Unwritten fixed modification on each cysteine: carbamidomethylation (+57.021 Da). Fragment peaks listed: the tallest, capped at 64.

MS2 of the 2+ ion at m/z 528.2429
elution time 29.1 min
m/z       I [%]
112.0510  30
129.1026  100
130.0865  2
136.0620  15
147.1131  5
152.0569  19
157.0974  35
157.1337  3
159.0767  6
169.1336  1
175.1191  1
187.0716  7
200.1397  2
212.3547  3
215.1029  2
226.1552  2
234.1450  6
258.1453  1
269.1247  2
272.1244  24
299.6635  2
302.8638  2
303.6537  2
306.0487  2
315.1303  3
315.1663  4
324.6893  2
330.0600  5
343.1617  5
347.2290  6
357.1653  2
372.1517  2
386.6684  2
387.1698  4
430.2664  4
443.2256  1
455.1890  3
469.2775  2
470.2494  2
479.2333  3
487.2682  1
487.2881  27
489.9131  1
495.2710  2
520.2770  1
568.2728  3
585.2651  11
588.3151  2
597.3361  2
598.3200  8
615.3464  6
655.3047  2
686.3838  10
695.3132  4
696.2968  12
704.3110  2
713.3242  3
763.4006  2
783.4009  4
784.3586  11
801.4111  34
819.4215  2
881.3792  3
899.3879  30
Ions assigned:
y(1)+	147.1131
y(2)+	234.1450
y(3)+	347.2290
y(5)+	585.2651
y(6)+	713.3242
y(6)++	357.1653
y(7)+	784.3586
y(8)+	899.3879
b(2)+	157.0974
b(3)+	272.1244
b(4)+	343.1617
y(1)-NH3+	130.0865
y(4)-H3PO4+	430.2664
y(5)-H3PO4+	487.2881
y(6)-H3PO4+	615.3464
y(6)-H2O+	695.3132
y(6)-NH3+	696.2968
y(7)-H3PO4+	686.3838
y(8)-H3PO4+	801.4111
y(8)-H2O+	881.3792
a(2)+	129.1026
a(4)+	315.1663
int(DA-CO)	159.0767
int(DA)	187.0716
int(VD)	215.1029
int(DAQ)	315.1303
int(DAQG)	372.1517
Matches:
1. GVDAQGT[Phospho]LSK - firm
Modifications: phosphorylation on T7
Intensity explained: 72%
Cleavages seen: 7 of 9
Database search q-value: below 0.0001
Order not shown by the fragments: G1-V2, G6-T7

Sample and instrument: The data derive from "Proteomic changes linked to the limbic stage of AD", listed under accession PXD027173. Derived from Homo sapiens. Sample conditions: material: brain tissue, entorhinal cortex; clinical group: Alzheimer's disease (Braak stage III-IV); extract: Fe(III)-IMAC phosphopeptide enrichment. Proteins were subjected to digestion with trypsin. Run on Q Exactive HF, fragmented with HCD.